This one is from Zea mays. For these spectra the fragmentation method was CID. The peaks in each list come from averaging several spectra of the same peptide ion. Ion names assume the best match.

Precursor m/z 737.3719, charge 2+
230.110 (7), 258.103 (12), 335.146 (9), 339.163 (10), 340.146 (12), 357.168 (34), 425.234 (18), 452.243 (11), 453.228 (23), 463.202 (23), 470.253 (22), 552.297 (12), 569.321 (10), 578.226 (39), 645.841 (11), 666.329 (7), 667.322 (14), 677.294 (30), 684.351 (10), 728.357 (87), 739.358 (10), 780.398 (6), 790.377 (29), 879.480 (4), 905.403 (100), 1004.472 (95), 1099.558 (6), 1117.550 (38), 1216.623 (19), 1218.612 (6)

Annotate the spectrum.
m/z 230.110: a2
m/z 258.103: b2
m/z 335.146: y2
m/z 339.163: b3-H2O
m/z 340.146: b3-NH3
m/z 357.168: b3
m/z 452.243: b4-H2O
m/z 453.228: b4-NH3
m/z 463.202: y3
m/z 470.253: b4
m/z 552.297: b5-NH3
m/z 569.321: b5
m/z 578.226: y4
m/z 666.329: b6-H2O
m/z 667.322: b6-NH3
m/z 677.294: y5
m/z 684.351: b6
m/z 728.357: precursor-H2O(2+)
m/z 780.398: b7-NH3
m/z 790.377: y6
m/z 879.480: b8-NH3
m/z 905.403: y7
m/z 1004.472: y8
m/z 1099.558: y9-H2O
m/z 1117.550: y9
m/z 1216.623: y10

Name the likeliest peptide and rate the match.
- QEVIVDLVDQC(cam)R [0.99]